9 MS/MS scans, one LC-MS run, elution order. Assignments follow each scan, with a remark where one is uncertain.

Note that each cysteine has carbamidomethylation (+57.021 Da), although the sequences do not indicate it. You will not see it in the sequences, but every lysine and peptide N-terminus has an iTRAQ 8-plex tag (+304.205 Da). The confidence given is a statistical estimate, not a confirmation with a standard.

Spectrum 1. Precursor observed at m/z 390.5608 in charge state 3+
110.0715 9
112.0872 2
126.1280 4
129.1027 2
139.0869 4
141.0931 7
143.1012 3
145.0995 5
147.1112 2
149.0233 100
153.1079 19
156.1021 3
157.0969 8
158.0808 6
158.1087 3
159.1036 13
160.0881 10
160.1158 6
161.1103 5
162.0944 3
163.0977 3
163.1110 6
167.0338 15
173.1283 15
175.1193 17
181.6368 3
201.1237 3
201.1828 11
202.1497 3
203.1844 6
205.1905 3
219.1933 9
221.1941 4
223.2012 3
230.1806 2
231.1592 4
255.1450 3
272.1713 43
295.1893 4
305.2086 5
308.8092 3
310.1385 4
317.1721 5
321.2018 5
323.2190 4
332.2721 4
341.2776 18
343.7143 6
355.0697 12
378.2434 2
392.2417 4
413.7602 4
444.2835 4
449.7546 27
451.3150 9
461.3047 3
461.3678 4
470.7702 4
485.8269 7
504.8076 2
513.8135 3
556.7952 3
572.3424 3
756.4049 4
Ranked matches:
1. RQPPDPR - 0.80
Measured neutral mass: 1168.661 Da
Interpreted peaks: y(1) = 175.1193, y(2) = 272.1713, b(1)²⁺ = 231.1592, b(2)²⁺ = 295.1893, b(3)²⁺ = 343.7143, b(4)²⁺ = 392.2417, b(5)²⁺ = 449.7546, y(2)-NH3 = 255.1450, b(2)-NH3 = 572.3424, internal-PPD = 310.1385, immonium R-NH3 = 112.0872

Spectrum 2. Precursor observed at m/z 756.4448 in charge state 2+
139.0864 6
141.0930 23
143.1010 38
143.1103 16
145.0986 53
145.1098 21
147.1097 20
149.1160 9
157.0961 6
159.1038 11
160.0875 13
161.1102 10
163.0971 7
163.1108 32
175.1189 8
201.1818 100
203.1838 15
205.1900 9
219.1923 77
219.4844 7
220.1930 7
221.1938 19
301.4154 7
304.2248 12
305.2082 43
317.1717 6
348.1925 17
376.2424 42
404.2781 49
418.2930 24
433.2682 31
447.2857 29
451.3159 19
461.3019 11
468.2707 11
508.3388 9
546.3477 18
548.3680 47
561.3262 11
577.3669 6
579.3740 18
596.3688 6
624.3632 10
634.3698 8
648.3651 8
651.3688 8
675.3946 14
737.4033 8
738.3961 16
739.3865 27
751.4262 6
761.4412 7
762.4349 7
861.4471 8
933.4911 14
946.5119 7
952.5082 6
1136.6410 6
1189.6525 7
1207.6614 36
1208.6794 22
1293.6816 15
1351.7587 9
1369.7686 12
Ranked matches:
1. AAVESTTPK - 0.95
Elemental formula: C52[13C]14H114N16[15N]2O21
Intensity explained: 12%
Backbone bonds with an ion: 6 of 8
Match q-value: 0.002
Measured neutral mass: 1510.875 Da
Interpreted peaks: y(1) = 451.3159, y(2) = 548.3680, y(8) = 1136.6410, b(2) = 447.2857, b(3) = 546.3477, b(4) = 675.3946, b(7)-H2O = 946.5119
Apparently also in the isolation window: QQSLGDAGK, charge 2, m/z 756.44; its peaks: y(2) = 508.3388, b(2) = 561.3262, y(3) = 579.3740, y(5) = 751.4262, b(4) = 761.4412, b(6) = 933.4911

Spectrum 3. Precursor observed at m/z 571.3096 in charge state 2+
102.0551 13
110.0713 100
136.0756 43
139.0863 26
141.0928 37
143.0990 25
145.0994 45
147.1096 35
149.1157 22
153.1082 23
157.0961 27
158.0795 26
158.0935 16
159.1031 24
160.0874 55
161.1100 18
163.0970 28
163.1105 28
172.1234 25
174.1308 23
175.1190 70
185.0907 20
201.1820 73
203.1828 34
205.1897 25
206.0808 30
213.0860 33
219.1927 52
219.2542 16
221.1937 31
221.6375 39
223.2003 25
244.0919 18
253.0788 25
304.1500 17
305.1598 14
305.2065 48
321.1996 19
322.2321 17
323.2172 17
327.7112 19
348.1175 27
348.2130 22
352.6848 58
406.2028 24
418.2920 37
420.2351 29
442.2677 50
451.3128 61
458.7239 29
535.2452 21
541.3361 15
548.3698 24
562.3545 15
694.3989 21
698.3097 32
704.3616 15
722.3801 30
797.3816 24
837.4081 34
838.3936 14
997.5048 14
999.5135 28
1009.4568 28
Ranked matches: unidentified
Measured neutral mass: 1140.605 Da

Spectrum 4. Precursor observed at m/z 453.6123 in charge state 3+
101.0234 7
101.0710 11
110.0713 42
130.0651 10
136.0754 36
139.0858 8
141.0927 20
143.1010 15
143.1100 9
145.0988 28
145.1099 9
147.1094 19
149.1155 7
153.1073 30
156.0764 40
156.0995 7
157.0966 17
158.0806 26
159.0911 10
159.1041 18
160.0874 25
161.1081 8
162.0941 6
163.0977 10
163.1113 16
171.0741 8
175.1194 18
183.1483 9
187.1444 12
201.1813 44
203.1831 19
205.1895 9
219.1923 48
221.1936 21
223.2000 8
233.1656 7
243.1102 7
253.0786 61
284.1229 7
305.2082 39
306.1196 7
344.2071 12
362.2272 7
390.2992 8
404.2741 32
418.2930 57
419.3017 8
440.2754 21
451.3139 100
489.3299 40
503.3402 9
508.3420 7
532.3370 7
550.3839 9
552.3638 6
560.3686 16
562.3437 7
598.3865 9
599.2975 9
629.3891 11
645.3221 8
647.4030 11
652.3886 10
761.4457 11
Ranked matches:
1. LAASNFK - 0.85
Elemental formula: C48[13C]14H103N15[15N]2O16
Intensity explained: 22%
Backbone bonds with an ion: 6 of 6
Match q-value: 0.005
Measured neutral mass: 1357.815 Da
Interpreted peaks: y(1) = 451.3139, y(2) = 598.3865, b(1) = 418.2930, b(2) = 489.3299, b(3) = 560.3686, b(4) = 647.4030, b(5) = 761.4457, b(4)-H2O = 629.3891, a(1) = 390.2992

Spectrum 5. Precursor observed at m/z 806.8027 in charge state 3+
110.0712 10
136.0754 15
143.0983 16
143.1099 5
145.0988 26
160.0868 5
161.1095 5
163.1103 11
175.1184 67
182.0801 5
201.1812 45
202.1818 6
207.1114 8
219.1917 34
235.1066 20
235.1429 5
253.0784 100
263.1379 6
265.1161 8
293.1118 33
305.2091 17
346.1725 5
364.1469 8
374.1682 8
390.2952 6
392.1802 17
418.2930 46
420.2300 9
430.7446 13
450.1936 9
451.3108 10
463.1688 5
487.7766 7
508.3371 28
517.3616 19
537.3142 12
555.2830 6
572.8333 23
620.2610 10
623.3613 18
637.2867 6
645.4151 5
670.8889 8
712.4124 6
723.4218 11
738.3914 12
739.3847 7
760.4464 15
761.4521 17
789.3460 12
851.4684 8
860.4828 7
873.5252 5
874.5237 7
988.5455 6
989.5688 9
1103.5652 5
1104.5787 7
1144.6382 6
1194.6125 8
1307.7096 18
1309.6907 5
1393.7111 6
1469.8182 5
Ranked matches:
1. RGDLEVVAITTVHGNTK - 0.80
Measured neutral mass: 2417.386 Da
Interpreted peaks: y(1) = 451.3108, y(4) = 723.4218, y(5) = 860.4828, y(5)²⁺ = 430.7446, b(6)²⁺ = 487.7766, b(7)²⁺ = 537.3142, b(8)²⁺ = 572.8333, y(8)-NH3 = 1144.6382, b(10)-H2O²⁺ = 670.8889, immonium H = 110.0712, tag ion = 305.2091
Apparently also in the isolation window: LVQDLNDGK, charge 2, m/z 805.47; its peaks: y(2) = 508.3371, b(2) = 517.3616, y(3) = 623.3613, b(3) = 645.4151, b(4) = 760.4464, b(5) = 873.5252

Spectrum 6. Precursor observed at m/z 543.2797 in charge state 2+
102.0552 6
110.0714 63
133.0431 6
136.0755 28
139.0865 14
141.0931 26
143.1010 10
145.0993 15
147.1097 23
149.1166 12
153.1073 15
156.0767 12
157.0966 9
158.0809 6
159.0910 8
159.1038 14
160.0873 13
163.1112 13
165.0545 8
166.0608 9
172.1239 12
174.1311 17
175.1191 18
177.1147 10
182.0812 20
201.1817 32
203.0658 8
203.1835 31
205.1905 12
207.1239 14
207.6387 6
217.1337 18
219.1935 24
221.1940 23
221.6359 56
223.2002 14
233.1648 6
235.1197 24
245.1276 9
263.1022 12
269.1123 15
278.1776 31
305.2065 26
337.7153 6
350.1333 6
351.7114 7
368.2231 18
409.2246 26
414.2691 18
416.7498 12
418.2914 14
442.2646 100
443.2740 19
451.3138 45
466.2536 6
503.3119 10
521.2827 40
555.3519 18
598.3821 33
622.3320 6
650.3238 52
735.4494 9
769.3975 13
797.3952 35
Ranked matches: no confident match
Measured neutral mass: 1084.545 Da

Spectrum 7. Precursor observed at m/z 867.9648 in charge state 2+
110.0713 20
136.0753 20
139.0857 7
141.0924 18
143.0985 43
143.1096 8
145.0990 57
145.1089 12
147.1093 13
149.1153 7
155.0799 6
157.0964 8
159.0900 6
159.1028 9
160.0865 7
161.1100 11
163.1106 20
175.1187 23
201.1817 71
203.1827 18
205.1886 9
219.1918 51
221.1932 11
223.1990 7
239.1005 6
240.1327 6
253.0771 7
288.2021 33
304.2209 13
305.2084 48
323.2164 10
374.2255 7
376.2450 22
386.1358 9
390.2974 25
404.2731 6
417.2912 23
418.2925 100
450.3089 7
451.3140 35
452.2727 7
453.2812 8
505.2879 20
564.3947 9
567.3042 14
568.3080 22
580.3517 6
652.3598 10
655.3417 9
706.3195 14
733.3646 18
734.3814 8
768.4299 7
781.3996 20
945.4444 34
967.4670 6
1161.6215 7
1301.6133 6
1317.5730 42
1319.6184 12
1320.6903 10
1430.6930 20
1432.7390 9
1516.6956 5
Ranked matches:
1. AEFEWSTEK - 0.90
Elemental formula: C65[13C]14H119N17[15N]2O24
Intensity explained: 16%
Backbone bonds with an ion: 7 of 8
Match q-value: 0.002
Measured neutral mass: 1733.915 Da
Interpreted peaks: y(1) = 451.3140, y(2) = 580.3517, y(4) = 768.4299, b(1) = 376.2450, b(2) = 505.2879, b(3) = 652.3598, b(4) = 781.3996, b(5) = 967.4670, immonium W = 159.0900, tag ion = 305.2084

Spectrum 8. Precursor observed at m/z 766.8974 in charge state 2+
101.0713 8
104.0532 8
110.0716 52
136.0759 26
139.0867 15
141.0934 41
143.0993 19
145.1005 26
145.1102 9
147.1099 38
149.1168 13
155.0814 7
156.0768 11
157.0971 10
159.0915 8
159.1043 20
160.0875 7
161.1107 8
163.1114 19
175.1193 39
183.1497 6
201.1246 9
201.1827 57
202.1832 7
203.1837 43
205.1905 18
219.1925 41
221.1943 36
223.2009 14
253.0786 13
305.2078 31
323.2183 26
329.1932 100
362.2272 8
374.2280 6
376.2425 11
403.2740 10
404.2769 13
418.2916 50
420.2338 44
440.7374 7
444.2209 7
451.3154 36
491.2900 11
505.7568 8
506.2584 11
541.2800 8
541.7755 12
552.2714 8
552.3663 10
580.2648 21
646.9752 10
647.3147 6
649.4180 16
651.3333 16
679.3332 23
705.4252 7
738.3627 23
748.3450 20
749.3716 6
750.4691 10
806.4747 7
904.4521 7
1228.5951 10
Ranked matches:
1. WTLTPADDPGR - 0.60
Measured neutral mass: 1531.780 Da
Interpreted peaks: y(1) = 175.1193, y(3) = 329.1932, y(4) = 444.2209, b(1) = 491.2900, b(3) = 705.4252, b(4) = 806.4747, immonium W = 159.0915

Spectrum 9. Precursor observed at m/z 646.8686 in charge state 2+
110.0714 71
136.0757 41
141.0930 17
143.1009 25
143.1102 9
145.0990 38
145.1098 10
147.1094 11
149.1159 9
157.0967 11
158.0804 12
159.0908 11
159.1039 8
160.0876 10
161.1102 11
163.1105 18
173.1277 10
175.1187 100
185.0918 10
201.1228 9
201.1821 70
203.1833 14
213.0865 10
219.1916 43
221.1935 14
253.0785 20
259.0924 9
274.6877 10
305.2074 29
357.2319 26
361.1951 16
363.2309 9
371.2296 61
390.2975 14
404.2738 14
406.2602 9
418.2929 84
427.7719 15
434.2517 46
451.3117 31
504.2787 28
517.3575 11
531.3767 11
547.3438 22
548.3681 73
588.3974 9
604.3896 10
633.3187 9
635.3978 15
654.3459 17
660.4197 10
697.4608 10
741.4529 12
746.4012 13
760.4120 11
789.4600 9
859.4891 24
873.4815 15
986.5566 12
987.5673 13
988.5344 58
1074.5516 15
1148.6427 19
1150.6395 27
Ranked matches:
1. EIIESLER - 0.70
Measured neutral mass: 1291.723 Da
Interpreted peaks: y(1) = 175.1187, y(4) = 504.2787, y(5) = 633.3187, y(6) = 746.4012, y(7) = 859.4891, b(1) = 434.2517, b(2) = 547.3438, b(3) = 660.4197, b(4) = 789.4600, a(1) = 406.2602

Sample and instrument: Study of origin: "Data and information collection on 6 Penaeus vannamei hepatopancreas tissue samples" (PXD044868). The sample was obtained from Penaeus vannamei. Sample conditions: material: hepatopancreas; treatment: white spot syndrome virus infection; time: 12 h post infection. Protease for the digest: trypsin. Instrument | Q Exactive HF.